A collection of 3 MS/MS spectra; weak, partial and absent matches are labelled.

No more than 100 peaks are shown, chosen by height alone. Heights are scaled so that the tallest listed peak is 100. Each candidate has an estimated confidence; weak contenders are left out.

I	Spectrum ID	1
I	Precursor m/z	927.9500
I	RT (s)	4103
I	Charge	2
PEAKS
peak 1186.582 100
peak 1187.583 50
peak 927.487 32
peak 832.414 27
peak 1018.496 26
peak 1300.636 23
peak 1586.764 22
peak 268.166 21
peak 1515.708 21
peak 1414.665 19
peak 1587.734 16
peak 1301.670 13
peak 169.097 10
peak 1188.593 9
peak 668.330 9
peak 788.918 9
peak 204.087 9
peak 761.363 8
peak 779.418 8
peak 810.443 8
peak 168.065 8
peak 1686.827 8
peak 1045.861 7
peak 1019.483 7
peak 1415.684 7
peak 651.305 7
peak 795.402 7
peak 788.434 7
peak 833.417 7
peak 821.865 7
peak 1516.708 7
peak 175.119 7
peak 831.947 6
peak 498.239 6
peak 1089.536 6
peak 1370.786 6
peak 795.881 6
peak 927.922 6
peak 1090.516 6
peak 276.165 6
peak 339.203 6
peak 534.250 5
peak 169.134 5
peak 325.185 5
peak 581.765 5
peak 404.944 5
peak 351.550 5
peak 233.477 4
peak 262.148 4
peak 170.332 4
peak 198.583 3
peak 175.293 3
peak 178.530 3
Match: APVATNNPAWAVQEETR picked at isotope +1
Confidence in the match: probable
Alternatives: none found
Modified residues: none | Backbone bonds with an ion: 12 of 16 | Species: Homo sapiens | Observed mass: 1853.885 Da (M+1 peak)
Fragment ions: 1186.582 = y(10), 1187.583 = y(10) 13C, 832.414 = y(7), 1018.496 = y(8), 1300.636 = y(11), 1586.764 = y(14), 268.166 = b(3), 1515.708 = y(13), 1414.665 = y(12), 169.097 = b(2), 1188.593 = y(10) 13C2, 668.330 = b(7), 651.305 = b(7)-NH3, 833.417 = y(7) 13C, 1516.708 = y(13) 13C, 175.119 = y(1), 1089.536 = y(9), 276.165 = y(2), 339.203 = b(4), 534.250 = y(4)

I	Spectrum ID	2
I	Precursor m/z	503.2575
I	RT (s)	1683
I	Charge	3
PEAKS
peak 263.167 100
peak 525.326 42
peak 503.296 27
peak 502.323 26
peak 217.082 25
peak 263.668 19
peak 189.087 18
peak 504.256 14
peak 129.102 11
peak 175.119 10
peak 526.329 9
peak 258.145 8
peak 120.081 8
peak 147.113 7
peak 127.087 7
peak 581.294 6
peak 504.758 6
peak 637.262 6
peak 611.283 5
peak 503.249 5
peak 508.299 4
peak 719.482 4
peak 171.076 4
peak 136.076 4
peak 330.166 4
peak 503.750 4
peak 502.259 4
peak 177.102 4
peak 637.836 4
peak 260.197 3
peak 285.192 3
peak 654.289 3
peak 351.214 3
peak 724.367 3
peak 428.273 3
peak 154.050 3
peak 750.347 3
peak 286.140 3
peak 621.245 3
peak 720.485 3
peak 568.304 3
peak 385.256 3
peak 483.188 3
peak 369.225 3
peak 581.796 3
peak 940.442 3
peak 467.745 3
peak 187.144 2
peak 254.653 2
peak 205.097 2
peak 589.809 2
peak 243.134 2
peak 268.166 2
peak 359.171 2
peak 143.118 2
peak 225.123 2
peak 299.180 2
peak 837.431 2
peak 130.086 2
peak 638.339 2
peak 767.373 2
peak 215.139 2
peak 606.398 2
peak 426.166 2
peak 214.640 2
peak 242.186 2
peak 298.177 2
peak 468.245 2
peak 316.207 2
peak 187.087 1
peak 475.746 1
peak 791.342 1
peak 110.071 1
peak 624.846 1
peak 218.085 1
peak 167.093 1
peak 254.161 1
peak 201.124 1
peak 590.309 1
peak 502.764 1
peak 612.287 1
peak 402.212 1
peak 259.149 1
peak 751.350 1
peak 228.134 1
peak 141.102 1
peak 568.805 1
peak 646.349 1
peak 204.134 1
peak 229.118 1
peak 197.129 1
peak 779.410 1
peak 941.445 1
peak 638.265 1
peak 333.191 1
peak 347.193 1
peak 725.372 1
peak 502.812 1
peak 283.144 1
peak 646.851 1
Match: (carb)-SEIKGFYDPPRR
Confidence in the match: likely
Alternatives: SEIK(carb)GFYDPPRR [unlikely]
Species: Homo sapiens | Observed mass: 1506.751 Da
Fragment ions (top candidate): 263.167 = y(4)^2+, 525.326 = y(4), 263.668 = y(4)^2+ 13C, 175.119 = y(1), 526.329 = y(4) 13C, 120.081 = F immonium, 508.299 = y(4)-NH3, 136.076 = Y immonium, 177.102 = internal GF-CO, 351.214 = internal PPR, 428.273 = y(3), 568.304 = y(9)^2+, 483.188 = internal GFYD, 254.653 = y(4)-NH3^2+, 205.097 = internal GF, 243.134 = internal EI, 225.123 = internal EI-H2O, 215.139 = internal EI-CO, 426.166 = internal FYD, 214.640 = y(3)^2+, 242.186 = internal IK, 475.746 = y(7)^2+, 624.846 = y(10)^2+, 254.161 = internal PR, 402.212 = y(6)^2+, 568.805 = y(9)^2+ 13C, 333.191 = internal KGF

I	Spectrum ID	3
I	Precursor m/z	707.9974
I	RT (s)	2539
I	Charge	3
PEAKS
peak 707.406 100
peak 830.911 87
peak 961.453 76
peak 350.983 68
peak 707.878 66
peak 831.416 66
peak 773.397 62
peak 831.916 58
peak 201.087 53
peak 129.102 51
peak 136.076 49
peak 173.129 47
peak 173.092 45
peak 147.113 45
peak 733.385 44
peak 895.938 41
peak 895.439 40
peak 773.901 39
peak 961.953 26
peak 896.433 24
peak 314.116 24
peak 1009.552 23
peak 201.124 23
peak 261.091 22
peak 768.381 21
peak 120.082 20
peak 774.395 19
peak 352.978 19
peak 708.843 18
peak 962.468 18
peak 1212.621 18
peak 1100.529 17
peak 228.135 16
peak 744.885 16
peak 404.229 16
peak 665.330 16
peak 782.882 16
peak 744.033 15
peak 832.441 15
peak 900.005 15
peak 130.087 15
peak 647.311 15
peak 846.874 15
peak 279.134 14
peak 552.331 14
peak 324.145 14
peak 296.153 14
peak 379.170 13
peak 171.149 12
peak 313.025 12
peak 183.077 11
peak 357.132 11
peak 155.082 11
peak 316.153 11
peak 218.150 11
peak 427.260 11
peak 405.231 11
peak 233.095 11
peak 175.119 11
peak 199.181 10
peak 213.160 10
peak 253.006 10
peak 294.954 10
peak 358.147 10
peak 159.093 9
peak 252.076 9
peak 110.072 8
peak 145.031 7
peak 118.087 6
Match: EAMEDGEIDGNKVTLDWAK picked at isotope +1
Confidence in the match: probable
Alternatives: none found
Modified residues: none | Backbone bonds with an ion: 9 of 18 | Species: Homo sapiens | Observed mass: 2120.970 Da (M+1 peak)
Fragment ions: 830.911 = y(15)^2+, 831.416 = y(15)^2+ 13C, 773.397 = y(14)^2+, 831.916 = y(15)^2+ 13C2, 201.087 = b(2), 129.102 = y(1)-H2O, 173.092 = a(2), 147.113 = y(1), 733.385 = y(6), 895.938 = y(16)^2+ 13C, 895.439 = y(16)^2+, 773.901 = y(14)^2+ 13C, 896.433 = y(16)^2+ 13C2, 314.116 = b(3)-H2O, 201.124 = y(2)-NH3, 744.885 = y(13)^2+, 404.229 = y(3), 130.087 = y(1)-NH3, 183.077 = b(2)-H2O, 218.150 = y(2), 159.093 = W immonium

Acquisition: The sample analysed here came from Homo sapiens. The digesting enzyme was trypsin. Fragmentation: HCD.